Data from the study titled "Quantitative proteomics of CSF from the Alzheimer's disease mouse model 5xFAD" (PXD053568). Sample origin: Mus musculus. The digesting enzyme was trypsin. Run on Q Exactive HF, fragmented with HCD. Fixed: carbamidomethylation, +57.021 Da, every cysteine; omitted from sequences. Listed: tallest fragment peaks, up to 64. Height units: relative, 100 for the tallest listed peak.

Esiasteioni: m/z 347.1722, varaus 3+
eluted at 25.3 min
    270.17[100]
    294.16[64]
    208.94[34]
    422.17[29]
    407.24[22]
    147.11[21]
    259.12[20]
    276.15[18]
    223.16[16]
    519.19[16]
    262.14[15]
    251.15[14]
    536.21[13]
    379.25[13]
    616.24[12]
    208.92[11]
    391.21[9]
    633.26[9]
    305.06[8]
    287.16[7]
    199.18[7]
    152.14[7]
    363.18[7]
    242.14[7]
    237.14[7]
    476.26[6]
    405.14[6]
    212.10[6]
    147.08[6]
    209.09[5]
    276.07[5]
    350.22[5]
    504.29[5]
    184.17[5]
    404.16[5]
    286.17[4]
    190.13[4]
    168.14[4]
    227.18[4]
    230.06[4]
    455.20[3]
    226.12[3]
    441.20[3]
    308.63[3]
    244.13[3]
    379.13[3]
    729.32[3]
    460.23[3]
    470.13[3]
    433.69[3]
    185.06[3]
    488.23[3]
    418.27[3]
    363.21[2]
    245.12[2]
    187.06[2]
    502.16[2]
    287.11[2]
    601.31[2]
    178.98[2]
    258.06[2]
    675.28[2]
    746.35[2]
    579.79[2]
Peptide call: GVHIPNCDK
How sure: 99%
Modified residues: only the fixed ones | Intensity explained: 51% | Bonds covered: 6 of 8 | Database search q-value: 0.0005 | Protein's organism: Mus musculus | Measured neutral mass: 1038.495 Da | Residues the ladder does not order: G1-H3
What each peak is: y1 147.11; internal PN 212.10; internal HI-CO 223.16; internal VH 237.14; y2-H2O 244.13; y2-NH3 245.12; internal HI 251.15; y2 262.14; internal CD 276.07; b3-H2O 276.15; b3 294.16; y5-NH3²⁺ 308.63; internal VHI 350.22; a4 379.25; y3-H2O 404.16; y3-NH3 405.14; b4 407.24; y3 422.17; y7-NH3²⁺ 433.69; b5 504.29; y4-NH3 519.19; y4 536.21; b6-NH3 601.31; y5-NH3 616.24; y5 633.26; y6-NH3 729.32; y6 746.35